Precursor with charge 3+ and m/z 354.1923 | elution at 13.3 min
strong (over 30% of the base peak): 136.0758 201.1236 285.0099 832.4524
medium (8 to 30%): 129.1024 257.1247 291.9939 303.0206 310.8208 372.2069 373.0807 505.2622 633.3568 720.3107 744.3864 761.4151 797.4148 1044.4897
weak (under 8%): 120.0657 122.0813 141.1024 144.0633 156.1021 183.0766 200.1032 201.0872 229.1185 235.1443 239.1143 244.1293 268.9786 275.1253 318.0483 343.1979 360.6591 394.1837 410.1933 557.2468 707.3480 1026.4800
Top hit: DIAQKSKAEA
Assignment confidence: very likely
PTMs: none | Chemical formula: C44H77N13O17 | Backbone bonds with an ion: 4 of 9 | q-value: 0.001 | Source protein: Keratin, type II cytoskeletal 1 (KRT1, P04264) | Taxon: Homo sapiens | Cleavage: one end was not made by the enzyme
Interpreted peaks: 505.2622 = y5, 633.3568 = y6, 761.4151 = y7, 832.4524 = y8, 229.1185 = b2, 201.0872 = y2-H2O, 244.1293 = y5-H2O++, 744.3864 = y7-NH3, 372.2069 = y7-H2O++, 201.1236 = a2

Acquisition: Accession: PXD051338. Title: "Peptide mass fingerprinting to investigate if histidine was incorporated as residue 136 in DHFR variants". Biological source: Escherichia coli. Sample conditions: material: SDS-PAGE gel band of in vitro translated DHFR (PURE system); extract: in-gel Asp-N digest. Proteolysis: Asp-N. The data come from Orbitrap Exploris 480.